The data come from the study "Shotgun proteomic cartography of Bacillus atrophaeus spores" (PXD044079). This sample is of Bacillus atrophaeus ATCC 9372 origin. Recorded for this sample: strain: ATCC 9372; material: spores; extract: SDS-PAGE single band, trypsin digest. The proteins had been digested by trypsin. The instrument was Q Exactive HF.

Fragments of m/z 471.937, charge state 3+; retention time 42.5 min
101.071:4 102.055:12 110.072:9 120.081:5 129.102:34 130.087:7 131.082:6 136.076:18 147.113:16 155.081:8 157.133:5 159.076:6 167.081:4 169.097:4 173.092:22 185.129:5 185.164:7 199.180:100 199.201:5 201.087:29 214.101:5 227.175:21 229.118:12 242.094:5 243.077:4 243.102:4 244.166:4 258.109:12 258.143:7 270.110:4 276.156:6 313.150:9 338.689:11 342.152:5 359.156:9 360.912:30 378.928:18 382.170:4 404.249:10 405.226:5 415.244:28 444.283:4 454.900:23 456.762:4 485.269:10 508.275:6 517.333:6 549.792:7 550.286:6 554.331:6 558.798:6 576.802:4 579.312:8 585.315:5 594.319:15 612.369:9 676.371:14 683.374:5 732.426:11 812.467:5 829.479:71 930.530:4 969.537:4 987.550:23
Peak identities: 147.11: y1, 276.16: y2, 404.25: y3, 517.33: y4, 732.43: y6, 829.48: y7, 415.24: y7 2+, 930.53: y8, 987.55: y9, 558.80: y10 2+, 594.32: y11 2+, 227.18: b2, 129.10: y1-H2O, 130.09: y1-NH3, 258.14: y2-H2O, 456.76: y8-H2O 2+, 969.54: y9-H2O, 485.27: y9-H2O 2+, 549.79: y10-H2O 2+, 550.29: y10-NH3 2+, 199.18: a2, 131.08: internal-GT-CO, 157.13: internal-IA-CO, 159.08: internal-GT, 173.09: internal-AE-CO, 185.13: internal-IA, 201.09: internal-AE, 258.11: internal-AEG, 313.15: internal-PSQ, 359.16: internal-AEGT, 554.33: internal-PSQLK, 683.37: internal-PSQLKE, 101.07: imm Q, 102.06: imm E
Matches:
- LIAEGTPSQLKEK, probability 99%
Modified residues: none
Calculated monoisotopic mass: 1412.7875 Da
Explained intensity: 68%
Cleavages seen: 10 of 12
Protein match: Nod factor export ATP-binding protein I (BATR1942_00940, A0ABM5LTR4)
Measured neutral mass: 1412.789 Da
Order not fixed by the main ion series: S8-Q9